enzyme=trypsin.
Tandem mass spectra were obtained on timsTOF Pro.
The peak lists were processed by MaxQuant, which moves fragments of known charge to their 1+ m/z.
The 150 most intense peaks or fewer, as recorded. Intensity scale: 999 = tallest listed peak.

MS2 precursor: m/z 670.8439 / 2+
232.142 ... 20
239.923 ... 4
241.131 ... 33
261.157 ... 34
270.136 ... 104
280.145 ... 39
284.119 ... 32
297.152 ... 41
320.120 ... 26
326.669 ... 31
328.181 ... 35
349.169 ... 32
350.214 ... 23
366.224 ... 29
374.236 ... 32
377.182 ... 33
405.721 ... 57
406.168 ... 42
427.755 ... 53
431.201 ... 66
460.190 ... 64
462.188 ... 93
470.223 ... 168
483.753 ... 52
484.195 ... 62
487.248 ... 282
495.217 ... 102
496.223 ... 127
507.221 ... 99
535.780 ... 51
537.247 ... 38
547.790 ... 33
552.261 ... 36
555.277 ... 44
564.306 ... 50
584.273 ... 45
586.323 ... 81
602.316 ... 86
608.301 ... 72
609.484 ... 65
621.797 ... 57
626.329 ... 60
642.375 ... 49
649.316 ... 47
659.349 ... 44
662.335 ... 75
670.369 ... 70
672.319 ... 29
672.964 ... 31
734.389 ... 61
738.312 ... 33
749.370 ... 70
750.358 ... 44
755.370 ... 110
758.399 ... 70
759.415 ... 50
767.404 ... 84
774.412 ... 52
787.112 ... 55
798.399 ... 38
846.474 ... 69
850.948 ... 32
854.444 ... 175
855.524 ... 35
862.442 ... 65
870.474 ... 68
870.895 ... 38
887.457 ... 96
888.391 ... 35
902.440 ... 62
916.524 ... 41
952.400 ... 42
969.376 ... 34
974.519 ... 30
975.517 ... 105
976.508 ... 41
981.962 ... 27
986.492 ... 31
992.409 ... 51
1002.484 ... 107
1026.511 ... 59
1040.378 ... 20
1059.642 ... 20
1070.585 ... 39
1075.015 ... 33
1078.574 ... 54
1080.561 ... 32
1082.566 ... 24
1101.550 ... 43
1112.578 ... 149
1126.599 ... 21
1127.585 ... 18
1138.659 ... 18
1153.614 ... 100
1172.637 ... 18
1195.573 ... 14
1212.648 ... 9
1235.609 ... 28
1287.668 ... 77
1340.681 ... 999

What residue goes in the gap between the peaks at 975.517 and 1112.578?
Gap: 137.061 | Match: histidine (H) | Residue mass: 137.059

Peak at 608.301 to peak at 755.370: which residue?
The separation is 147.069, consistent with phenylalanine (F) at residue mass 147.068.

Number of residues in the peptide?
Length: 11 residues.

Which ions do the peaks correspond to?
  261.157 y2
  470.223 y4-NH3
  487.248 y4
  495.217 b4
  547.790 y9-H2O²⁺
  586.323 y5
  608.301 b5
  662.335 precursor-NH3²⁺
  755.370 b6
  846.474 y7
  854.444 b7
  975.517 y8
  1112.578 y9
  1340.681 precursor

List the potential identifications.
{"DIHELFVPENK": "99%"}

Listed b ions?
b4, b5, b6 and b7.

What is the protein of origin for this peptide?
Bifunctional 3'-phosphoadenosine 5'-phosphosulfate synthase 2 (PAPSS2, O95340), residues 223 to 233.